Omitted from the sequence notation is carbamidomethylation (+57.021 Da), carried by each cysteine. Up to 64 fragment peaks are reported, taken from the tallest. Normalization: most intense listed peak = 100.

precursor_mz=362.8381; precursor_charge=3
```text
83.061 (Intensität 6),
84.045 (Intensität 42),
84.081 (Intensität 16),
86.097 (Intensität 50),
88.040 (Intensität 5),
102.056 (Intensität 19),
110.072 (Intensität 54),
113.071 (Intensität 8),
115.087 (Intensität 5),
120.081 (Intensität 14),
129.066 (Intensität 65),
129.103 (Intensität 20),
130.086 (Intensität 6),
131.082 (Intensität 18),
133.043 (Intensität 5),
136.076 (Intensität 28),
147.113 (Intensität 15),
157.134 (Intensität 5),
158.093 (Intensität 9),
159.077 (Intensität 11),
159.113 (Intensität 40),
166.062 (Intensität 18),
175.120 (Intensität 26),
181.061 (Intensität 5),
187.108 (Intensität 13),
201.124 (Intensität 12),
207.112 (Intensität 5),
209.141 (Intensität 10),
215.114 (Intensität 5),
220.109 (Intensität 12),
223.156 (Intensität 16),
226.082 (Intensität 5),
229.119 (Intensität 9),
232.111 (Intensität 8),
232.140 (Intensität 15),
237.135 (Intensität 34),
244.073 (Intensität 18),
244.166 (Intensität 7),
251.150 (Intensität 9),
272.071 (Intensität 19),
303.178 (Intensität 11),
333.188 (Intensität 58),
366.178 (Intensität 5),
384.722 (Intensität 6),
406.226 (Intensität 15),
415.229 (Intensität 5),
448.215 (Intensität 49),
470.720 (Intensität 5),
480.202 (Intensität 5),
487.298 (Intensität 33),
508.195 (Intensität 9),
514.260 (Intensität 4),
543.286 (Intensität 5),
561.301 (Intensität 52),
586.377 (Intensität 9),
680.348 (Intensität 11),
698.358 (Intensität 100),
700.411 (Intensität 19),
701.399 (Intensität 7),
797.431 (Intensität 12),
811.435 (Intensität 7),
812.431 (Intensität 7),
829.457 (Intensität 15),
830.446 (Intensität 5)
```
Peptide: ECVHIDTGR
Match probability: 99%
Share of listed intensity explained: 59%
Bond coverage: 7 of 8
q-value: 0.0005
Protein: Protein kinase domain-containing protein (SMACR_08748, A0A8S9A1P5)
Protein's organism: Sordaria macrospora
Neutral mass: 1085.492 Da
Peaks accounted for: 698.358 is y6; 333.188 is y3; 110.072 is imm H; 561.301 is y5; 86.097 is imm L/I; 448.215 is y4; 84.045 is imm E-H2O; 237.135 is int VH; 175.120 is y1; 102.056 is a1; 272.071 is b2-H2O; 131.082 is int TG-CO; 223.156 is int HI-CO; 232.140 is y2; 201.124 is int ID-CO; 797.431 is y7; 159.077 is int TG; 680.348 is y6-H2O; 209.141 is int VH-CO; 229.119 is int ID; 158.093 is y1-NH3; 508.195 is b4-H2O; 251.150 is int HI; 543.286 is y5-H2O; 215.114 is y2-NH3; 366.178 is int HID; 133.043 is imm C(cam); 470.720 is y8-NH3++; 88.040 is imm D

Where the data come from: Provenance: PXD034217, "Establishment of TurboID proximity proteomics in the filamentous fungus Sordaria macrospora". The biological source of the sample is Sordaria macrospora. Conditions of this sample: material: mycelium; medium: Sordaria Westergaard's medium with 50 nM biotin and 40 mg/L arginine; time: 4 days growth; treatment: biotin boost 10 µM, 30 min; extract: biotin affinity purification (Strep-Tactin). The proteins underwent trypsin digestion. The spectra were recorded on Q Exactive HF. Peaks come from MaxQuant's processed lists, in which most multiply charged fragments are given as 1+.